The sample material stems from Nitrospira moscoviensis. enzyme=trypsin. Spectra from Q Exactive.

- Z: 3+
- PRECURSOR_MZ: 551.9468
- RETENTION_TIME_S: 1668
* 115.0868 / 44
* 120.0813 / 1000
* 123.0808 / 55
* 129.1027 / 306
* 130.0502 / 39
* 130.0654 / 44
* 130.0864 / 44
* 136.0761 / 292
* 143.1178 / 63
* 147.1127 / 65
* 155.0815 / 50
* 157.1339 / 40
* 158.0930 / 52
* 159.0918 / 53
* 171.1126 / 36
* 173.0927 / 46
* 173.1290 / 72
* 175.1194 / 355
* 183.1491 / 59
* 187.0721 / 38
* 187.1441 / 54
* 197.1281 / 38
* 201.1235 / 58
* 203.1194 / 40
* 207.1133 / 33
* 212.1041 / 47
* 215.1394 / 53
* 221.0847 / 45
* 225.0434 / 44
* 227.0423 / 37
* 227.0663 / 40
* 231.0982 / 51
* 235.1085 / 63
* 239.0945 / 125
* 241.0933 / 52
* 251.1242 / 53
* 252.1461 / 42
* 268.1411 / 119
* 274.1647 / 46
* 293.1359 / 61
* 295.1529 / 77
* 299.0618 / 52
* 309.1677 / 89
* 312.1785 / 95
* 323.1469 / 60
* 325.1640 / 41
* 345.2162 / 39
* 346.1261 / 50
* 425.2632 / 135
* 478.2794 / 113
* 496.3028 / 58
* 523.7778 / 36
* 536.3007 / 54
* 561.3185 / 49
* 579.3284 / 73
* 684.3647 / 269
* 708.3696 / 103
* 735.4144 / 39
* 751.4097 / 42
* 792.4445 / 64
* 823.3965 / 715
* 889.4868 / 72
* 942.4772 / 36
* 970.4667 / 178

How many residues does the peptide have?
A total of 14 residues.

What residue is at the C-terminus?
Arginine (R).

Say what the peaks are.
175.12 y1 +R, 312.18 y2 +H, 425.26 y3 +L, 496.30 y4 +A, 684.36 y6 +MG, 268.14 b2 +[-17.0265]-QR, 478.28 b4 +PI, 579.33 b5 +T, 708.37 b6 +E, 823.40 b7 +D, 970.47 b8 +F, 158.09 y1-17, 295.15 y2-17, 536.30 y5-17, 561.32 b5-18, 942.48 a8, 187.14 internal IT-28, 197.13 internal IT-18, 215.14 internal IT, 231.10 internal TE, 346.13 internal TED, 120.08 imm. F

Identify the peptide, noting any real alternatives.
1) [-17.0265]-QRPITEDFMGALHR [very strong]

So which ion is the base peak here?
m/z 120.0813: imm. F, the immonium ion of phenylalanine.

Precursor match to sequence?
The calculated m/z equals 551.9437; accordingly, the error equals +5.6 ppm.

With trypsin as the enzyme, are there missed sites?
No site was missed.